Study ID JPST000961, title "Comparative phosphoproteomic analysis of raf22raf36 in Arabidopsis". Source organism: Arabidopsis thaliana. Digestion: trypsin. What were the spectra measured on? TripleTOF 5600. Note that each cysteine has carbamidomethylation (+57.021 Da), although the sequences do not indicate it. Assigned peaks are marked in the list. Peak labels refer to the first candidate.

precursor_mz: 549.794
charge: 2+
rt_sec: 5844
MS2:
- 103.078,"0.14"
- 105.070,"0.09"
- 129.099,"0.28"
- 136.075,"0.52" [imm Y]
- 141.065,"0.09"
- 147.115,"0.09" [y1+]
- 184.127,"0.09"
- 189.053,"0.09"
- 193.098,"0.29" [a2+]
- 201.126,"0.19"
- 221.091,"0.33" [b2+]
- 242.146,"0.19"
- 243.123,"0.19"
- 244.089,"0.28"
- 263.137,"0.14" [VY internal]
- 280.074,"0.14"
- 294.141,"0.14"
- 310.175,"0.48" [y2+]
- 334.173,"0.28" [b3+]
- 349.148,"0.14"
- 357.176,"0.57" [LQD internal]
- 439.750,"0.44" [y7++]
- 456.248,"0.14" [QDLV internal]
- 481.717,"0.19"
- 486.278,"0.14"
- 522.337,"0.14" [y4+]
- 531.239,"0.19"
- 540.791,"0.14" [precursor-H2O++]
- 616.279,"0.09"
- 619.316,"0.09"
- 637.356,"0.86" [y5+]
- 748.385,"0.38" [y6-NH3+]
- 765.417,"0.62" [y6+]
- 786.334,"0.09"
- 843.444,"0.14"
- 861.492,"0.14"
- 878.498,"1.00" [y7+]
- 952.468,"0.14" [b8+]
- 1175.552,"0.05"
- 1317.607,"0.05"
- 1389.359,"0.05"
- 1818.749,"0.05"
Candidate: GYLQDLVYK
Estimated confidence: firm, 99%
Modified residues: none; Molecular formula: C52H79N11O15; Theoretical neutral mass: 1097.5757 Da; Explained intensity: 66%; Residues the ladder does not order: G1-Y2, L6-V7